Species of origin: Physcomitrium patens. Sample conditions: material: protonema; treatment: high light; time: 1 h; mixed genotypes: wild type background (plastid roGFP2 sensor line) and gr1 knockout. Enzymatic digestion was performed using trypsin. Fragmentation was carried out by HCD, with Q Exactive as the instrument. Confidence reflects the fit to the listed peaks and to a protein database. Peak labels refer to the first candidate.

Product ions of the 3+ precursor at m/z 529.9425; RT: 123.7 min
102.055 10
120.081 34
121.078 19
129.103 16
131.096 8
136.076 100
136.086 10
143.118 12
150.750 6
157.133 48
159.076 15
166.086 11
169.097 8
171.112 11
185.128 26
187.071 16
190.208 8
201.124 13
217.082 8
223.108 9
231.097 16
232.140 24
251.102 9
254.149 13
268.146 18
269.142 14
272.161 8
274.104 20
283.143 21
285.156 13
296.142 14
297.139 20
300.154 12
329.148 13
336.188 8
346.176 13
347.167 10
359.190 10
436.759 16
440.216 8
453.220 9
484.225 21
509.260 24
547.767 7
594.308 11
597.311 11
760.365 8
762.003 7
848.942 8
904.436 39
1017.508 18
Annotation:
- y2+ +GR, 232.140
- y3+ +D, 347.167
- y4+ +H, 484.225
- y5+ +I, 597.311
- y6+ +Y, 760.365
- y8+ +GS, 904.436
- y9+ +I, 1017.508
- y9++, 509.260
- y11++ +GL, 594.308
- b2+ +IA, 185.128
- b3+ +S, 272.161
- b3-H2O+, 254.149
- b5-H2O+, 440.216
- a2+, 157.133
- internal GL-CO, 143.118
- internal AS, 159.076
- internal GL, 171.112
- internal EG, 187.071
- internal SE, 217.082
- internal SY-CO, 223.108
- internal SY, 251.102
- internal SEG, 274.104
- internal EGL, 300.154
- E immonium, 102.055
- Y immonium, 136.076
Possible sequences:
1. IASEGLIGSYIHDGR (99%)
Calculated monoisotopic mass: 1586.8053 Da; Precursor mass error: +0.3 ppm; Backbone bonds with an ion: 10 of 14; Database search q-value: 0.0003; Measured neutral mass: 1586.806 Da; Stretches of unproven order: I1-A2, G5-L6, G8-S9, G14-R15